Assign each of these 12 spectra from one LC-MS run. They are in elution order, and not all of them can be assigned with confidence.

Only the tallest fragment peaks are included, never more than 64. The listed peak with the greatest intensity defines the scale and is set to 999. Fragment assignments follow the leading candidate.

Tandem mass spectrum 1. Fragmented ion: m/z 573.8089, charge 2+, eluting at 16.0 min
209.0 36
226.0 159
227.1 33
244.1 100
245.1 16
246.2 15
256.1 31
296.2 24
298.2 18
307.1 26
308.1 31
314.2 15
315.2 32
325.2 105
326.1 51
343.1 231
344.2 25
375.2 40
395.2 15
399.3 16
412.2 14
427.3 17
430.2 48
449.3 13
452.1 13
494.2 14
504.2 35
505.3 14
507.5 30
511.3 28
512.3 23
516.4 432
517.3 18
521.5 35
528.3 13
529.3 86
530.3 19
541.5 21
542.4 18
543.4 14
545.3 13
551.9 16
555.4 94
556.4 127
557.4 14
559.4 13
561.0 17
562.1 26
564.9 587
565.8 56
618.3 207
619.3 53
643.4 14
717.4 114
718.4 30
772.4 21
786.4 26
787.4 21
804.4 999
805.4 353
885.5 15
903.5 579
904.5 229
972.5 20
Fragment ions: 375.2 = y3 +TVR; 504.2 = y4 +E; 618.3 = y5 +N; 717.4 = y6 +V; 804.4 = y7 +S; 903.5 = y8 +V; 516.4 = y9++ +K; 244.1 = b2 +DK; 343.1 = b3 +V; 430.2 = b4 +S; 529.3 = b5 +V; 772.4 = b7 +NE; 972.5 = b9 +TV; 256.1 = y2-H2O; 786.4 = y7-H2O; 226.0 = b2-H2O; 325.2 = b3-H2O; 511.3 = b5-H2O; 315.2 = a3; 564.9 = precursor-H2O++; 505.3 = y4 isotope; 530.3 = b5 isotope; 619.3 = y5 isotope; 718.4 = y6 isotope; 805.4 = y7 isotope; 904.5 = y8 isotope
Match: DKVSVNETVR
Assignment confidence: 99%
Modified residues: none; Elemental formula: C47H83N15O18; Precursor mass error: -0.7 ppm; Neutral mass: 1145.603 Da

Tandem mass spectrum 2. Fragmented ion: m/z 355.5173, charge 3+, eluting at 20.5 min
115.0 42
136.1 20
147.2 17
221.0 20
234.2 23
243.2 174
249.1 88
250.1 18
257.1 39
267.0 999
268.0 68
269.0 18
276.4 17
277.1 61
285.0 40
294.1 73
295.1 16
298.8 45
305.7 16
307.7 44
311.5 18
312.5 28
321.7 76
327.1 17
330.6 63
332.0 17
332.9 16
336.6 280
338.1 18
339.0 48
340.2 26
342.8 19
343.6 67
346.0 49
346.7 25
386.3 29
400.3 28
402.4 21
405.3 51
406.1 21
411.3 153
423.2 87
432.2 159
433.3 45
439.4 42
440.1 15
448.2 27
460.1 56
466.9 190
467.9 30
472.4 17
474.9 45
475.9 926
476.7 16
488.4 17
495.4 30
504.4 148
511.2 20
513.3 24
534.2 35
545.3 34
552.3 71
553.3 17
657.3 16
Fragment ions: 294.1 = y2 +FK; 423.2 = y3 +E; 552.3 = y4 +E; 411.3 = y6++ +RI; 475.9 = y7++ +E; 504.4 = y8++ +G; 336.6 = y8+++; 115.0 = b2 +GG; 400.3 = b4 +ER; 513.3 = b5 +I; 257.1 = b5++; 321.7 = b6++ +E; 386.3 = b7++ +E; 466.9 = y7-H2O++; 553.3 = y4 isotope
Match: GGERIEEFK
Assignment confidence: 99%
Modified residues: none; Elemental formula: C46H73N13O16; Precursor mass error: +0.2 ppm; Neutral mass: 1063.530 Da

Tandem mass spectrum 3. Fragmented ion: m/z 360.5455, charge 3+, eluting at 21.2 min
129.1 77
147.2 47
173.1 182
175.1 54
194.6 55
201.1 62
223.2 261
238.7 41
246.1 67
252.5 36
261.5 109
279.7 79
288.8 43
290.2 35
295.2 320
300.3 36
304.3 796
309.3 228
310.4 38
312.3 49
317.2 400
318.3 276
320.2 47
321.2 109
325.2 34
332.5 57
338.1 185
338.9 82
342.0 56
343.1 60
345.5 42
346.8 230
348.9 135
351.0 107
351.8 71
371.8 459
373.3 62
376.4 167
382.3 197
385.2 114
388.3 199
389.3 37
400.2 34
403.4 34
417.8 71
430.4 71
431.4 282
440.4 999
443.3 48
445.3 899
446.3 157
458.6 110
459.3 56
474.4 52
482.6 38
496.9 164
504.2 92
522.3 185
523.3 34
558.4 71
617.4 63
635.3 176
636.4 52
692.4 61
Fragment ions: 147.2 = y1 +K; 246.1 = y2 +V; 317.2 = y3 +A; 388.3 = y4 +A; 445.3 = y5 +G; 223.2 = y5++; 558.4 = y6 +L; 279.7 = y6++; 371.8 = y8++ +PS; 440.4 = y9++ +H; 496.9 = y10++ +I; 201.1 = b2 +SI; 522.3 = b5 +HPS; 635.3 = b6 +L; 692.4 = b7 +G; 346.8 = b7++; 382.3 = b8++ +A; 417.8 = b9++ +A; 129.1 = y1-H2O; 431.4 = y9-H2O++; 320.2 = b3-H2O; 504.2 = b5-H2O; 617.4 = b6-H2O; 309.3 = b6-H2O++; 173.1 = a2; 389.3 = y4 isotope; 446.3 = y5 isotope; 523.3 = b5 isotope; 636.4 = b6 isotope
Match: SIHPSLGAAVK
Assignment confidence: 99%
Modified residues: none; Elemental formula: C48H82N14O14; Precursor mass error: +1.1 ppm; Neutral mass: 1078.615 Da

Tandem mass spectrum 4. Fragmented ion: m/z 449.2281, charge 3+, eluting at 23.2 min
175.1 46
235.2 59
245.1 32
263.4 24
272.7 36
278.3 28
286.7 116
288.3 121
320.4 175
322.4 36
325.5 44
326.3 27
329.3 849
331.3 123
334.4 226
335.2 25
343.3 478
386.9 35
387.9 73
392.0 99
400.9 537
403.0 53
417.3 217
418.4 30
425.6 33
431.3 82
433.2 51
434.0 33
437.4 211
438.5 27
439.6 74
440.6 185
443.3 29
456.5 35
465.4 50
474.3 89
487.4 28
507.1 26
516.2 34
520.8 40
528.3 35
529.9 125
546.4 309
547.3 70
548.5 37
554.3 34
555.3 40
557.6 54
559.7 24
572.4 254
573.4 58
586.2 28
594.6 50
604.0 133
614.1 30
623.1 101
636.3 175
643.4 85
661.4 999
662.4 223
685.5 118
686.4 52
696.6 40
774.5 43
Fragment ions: 288.3 = y2 +LR; 417.3 = y3 +E; 546.4 = y4 +E; 661.4 = y5 +D; 331.3 = y5++; 774.5 = y6 +I; 387.9 = y6++; 623.1 = y10++; 572.4 = b5; 286.7 = b5++; 685.5 = b6 +I; 343.3 = b6++; 400.9 = b7++ +D; 465.4 = b8++ +E; 529.9 = b9++ +E; 528.3 = y4-H2O; 643.4 = y5-H2O; 554.3 = b5-H2O; 334.4 = b6-H2O++; 392.0 = b7-H2O++; 418.4 = y3 isotope; 547.3 = y4 isotope; 573.4 = b5 isotope; 662.4 = y5 isotope; 686.4 = b6 isotope
Match: TGRQEIDEELR
Assignment confidence: 99%
Modified residues: none; Elemental formula: C54H92N18O22; Precursor mass error: -0.7 ppm; Neutral mass: 1344.662 Da

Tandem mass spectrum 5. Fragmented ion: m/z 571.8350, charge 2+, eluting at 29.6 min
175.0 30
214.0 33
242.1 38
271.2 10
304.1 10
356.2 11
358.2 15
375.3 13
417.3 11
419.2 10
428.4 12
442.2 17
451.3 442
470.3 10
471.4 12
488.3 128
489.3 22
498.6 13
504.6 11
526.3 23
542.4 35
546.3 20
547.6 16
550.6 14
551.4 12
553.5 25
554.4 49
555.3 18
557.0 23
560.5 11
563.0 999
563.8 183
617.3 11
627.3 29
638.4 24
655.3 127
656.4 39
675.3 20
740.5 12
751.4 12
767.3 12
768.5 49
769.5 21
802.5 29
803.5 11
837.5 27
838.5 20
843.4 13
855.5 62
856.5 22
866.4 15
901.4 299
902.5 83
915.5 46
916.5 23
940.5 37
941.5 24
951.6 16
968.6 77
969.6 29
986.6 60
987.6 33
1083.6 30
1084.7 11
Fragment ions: -
Match: unknown
Neutral mass: 1141.655 Da

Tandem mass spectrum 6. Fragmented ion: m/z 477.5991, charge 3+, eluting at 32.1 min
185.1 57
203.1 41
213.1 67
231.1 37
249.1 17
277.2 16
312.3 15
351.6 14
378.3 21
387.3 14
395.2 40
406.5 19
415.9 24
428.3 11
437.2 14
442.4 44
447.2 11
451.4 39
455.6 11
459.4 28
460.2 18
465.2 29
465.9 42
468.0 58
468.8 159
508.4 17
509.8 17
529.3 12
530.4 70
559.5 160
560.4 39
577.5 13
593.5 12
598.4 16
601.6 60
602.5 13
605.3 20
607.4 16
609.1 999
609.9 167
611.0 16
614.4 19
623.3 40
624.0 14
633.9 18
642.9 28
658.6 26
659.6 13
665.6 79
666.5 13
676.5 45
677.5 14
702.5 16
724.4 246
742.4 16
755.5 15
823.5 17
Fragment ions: 459.4 = y4; 530.4 = y5 +A; 601.6 = y6 +A; 623.3 = y12++; 658.6 = b6; 415.9 = b8++ +AT; 451.4 = b9++ +A; 642.9 = b13++; 602.5 = y6 isotope; 659.6 = b6 isotope
Match: GKETLEATAAQIAK
Assignment confidence: 90%
Modified residues: none; Elemental formula: C61H107N17O22; Precursor mass error: -1.5 ppm; Neutral mass: 1429.775 Da

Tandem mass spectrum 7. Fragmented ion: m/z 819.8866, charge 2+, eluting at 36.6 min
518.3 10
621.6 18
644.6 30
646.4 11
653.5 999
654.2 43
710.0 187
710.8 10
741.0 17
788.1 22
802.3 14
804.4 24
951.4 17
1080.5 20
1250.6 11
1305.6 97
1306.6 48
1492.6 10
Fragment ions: 518.3 = y4; 646.4 = y5 +Q; 804.4 = y7 +SA; 951.4 = y8 +M[Oxidation]; 1080.5 = y9 +E; 1305.6 = y11 +PQ; 653.5 = y11++; 710.0 = y12++ +L; 1250.6 = b11; 1492.6 = b13 +LE; 1306.6 = y11 isotope
Match: GYLPQEM[Oxidation]SAQELEK
Assignment confidence: 99%
Modified residues: oxidation on M7; Elemental formula: C70H111N17O26S; Precursor mass error: -1.2 ppm; Neutral mass: 1637.759 Da

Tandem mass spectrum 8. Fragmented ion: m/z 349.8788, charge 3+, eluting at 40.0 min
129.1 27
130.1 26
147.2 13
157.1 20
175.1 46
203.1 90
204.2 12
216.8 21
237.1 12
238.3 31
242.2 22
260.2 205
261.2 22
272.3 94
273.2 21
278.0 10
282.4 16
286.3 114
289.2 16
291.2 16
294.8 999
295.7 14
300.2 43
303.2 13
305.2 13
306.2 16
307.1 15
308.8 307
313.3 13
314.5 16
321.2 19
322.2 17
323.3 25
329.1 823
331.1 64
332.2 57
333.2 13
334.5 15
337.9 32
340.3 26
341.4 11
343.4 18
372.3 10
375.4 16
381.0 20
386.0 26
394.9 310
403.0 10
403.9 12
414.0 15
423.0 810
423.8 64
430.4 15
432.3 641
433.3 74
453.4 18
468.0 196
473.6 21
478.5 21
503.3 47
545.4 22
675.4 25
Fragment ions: 260.2 = y2 +LK; 432.3 = y4 +GD; 216.8 = y4++; 545.4 = y5 +L; 468.0 = y8++ +KNF; 503.3 = b4; 308.8 = b5++ +L; 394.9 = b7++ +GD; 129.1 = y1-H2O; 433.3 = y4 isotope
Match: IKNFLGDLK
Assignment confidence: 99%
Modified residues: none; Elemental formula: C49H82N12O13; Precursor mass error: +2.0 ppm; Neutral mass: 1046.615 Da

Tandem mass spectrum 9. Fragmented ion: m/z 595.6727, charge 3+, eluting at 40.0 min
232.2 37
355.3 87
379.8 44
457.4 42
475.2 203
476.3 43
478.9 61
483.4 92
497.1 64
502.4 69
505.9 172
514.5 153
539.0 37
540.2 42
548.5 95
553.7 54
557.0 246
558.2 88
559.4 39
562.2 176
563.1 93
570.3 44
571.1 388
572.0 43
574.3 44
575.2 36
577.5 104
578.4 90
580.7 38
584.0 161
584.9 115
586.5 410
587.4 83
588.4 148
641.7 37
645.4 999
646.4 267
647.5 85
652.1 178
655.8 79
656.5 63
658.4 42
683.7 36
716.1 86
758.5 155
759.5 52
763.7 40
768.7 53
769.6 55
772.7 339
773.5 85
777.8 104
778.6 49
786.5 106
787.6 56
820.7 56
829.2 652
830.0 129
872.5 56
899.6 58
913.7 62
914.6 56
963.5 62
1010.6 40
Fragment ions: 232.2 = y2 +GR; 475.2 = y4 +NE; 588.4 = y5 +I; 645.4 = y6 +G; 758.5 = y7 +I; 379.8 = y7++; 872.5 = y8 +N; 539.0 = y10++ +GF; 652.1 = y12++ +PE; 716.1 = y13++ +K; 772.7 = y14++ +L; 829.2 = y15++ +I; 355.3 = b3 +KIL; 483.4 = b4 +K; 913.7 = b8; 514.5 = b9++ +N; 571.1 = b10++ +I; 777.8 = b14++; 570.3 = y5-H2O; 1010.6 = b9-NH3; 476.3 = y4 isotope; 646.4 = y6 isotope; 759.5 = y7 isotope
Match: KILKPEGFNIGINEGR
Assignment confidence: 99%
Modified residues: none; Elemental formula: C80H133N23O23; Precursor mass error: +1.0 ppm; Neutral mass: 1783.996 Da

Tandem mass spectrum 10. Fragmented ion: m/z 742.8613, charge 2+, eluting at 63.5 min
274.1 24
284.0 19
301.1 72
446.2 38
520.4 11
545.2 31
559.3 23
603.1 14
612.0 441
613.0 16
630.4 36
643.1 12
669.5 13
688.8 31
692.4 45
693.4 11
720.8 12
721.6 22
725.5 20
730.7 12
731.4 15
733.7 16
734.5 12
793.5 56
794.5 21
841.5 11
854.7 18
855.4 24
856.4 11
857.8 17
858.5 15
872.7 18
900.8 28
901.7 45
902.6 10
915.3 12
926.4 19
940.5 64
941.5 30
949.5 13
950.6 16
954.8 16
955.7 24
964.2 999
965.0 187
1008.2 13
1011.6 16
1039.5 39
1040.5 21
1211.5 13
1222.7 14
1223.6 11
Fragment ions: 274.1 = y2 +VR; 559.3 = y5 +IGD; 630.4 = y6 +A; 793.5 = y7 +Y; 940.5 = y8 +F; 612.0 = y11++ +PNA; 545.2 = b5; 692.4 = b6 +F; 855.4 = b7 +Y; 1039.5 = b9 +AI; 693.4 = b6 isotope; 794.5 = y7 isotope; 856.4 = b7 isotope; 941.5 = y8 isotope; 1040.5 = b9 isotope
Match: FDPNAFYAIGDVR
Assignment confidence: 99%
Modified residues: none; Elemental formula: C69H97N17O20; Precursor mass error: -1.0 ppm; Neutral mass: 1483.708 Da

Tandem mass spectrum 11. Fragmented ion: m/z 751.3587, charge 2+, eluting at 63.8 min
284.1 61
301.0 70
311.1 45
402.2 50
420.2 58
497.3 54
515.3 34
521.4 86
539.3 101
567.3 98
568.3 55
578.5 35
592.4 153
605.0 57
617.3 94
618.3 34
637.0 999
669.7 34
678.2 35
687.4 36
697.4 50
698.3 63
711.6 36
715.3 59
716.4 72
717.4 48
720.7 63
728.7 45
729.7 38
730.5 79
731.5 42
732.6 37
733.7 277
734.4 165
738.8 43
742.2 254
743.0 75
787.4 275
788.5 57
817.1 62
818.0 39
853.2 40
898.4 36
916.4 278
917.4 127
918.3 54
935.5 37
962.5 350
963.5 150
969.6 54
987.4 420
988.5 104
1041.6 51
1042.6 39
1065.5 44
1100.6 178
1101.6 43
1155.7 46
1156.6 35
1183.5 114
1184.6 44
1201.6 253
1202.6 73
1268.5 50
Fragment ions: 420.2 = y3 +WSK; 567.3 = y4 +F; 730.5 = y5 +Y; 787.4 = y6 +G; 916.4 = y7 +E; 987.4 = y8 +A; 1100.6 = y9 +L; 1201.6 = y10 +T; 301.0 = b2 +WN; 515.3 = b4 +TL; 715.3 = b6 +AE; 935.5 = b8 +GY; 1268.5 = b10 +FW; 898.4 = y7-H2O; 1183.5 = y10-H2O; 592.4 = y10-H2O++; 284.1 = b2-NH3; 497.3 = b4-H2O; 697.4 = b6-H2O; 698.3 = b6-NH3; 1065.5 = b9-NH3; 687.4 = a6; 742.2 = precursor-H2O++; 731.5 = y5 isotope; 788.5 = y6 isotope; 988.5 = y8 isotope; 1101.6 = y9 isotope; 1202.6 = y10 isotope
Match: WNTLAEGYFWSK
Assignment confidence: 99%
Modified residues: none; Elemental formula: C73H96N16O19; Precursor mass error: -0.6 ppm; Neutral mass: 1500.703 Da

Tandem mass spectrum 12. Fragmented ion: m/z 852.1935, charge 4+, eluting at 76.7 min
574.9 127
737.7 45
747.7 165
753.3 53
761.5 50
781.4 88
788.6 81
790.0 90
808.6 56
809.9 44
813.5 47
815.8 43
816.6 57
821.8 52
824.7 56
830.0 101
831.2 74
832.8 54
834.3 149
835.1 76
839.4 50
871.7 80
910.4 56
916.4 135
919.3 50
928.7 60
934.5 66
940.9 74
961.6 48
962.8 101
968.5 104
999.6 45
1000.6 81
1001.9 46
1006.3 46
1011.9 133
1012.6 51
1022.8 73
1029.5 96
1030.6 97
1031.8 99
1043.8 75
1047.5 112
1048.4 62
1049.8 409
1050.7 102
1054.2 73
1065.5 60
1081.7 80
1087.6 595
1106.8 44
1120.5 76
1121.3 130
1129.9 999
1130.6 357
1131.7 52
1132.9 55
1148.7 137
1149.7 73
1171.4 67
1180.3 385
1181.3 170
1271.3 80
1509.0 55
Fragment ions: 761.5 = y6; 961.6 = y8 +LS; 1031.8 = y18++; 1129.9 = y20++ +PV; 1180.3 = y21++ +T; 934.5 = b9; 1047.5 = b10 +I; 1148.7 = b11 +T; 574.9 = b11++; 830.0 = b16++; 916.4 = b9-H2O; 1029.5 = b10-H2O; 1130.6 = b11-H2O; 1048.4 = b10 isotope; 1131.7 = b11-H2O isotope; 1149.7 = b11 isotope
Match: VLLMDAFGSITPVENATIEEVNTLSQEMILK
Assignment confidence: 90%
Modified residues: none; Elemental formula: C150H249N35O50S2; Precursor mass error: -0.3 ppm; Neutral mass: 3404.745 Da

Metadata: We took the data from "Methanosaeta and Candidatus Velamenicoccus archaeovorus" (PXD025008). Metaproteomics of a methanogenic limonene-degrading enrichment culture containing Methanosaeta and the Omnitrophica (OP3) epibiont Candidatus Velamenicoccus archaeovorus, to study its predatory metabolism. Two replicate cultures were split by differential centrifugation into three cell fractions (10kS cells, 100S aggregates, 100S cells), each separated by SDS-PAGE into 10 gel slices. The sample: run type: fraction series; organism: Methanosaeta and Candidatus Velamenicoccus archaeovorus (enrichment culture); material: cells; medium: methanogenic medium with limonene as carbon source; fraction: gel slice 10. Digestion protease: trypsin. The peptide ions were fragmented by CID; the mass spectrometer was LTQ Orbitrap Velos. Expect fragment mass errors of up to 0.5 m/z.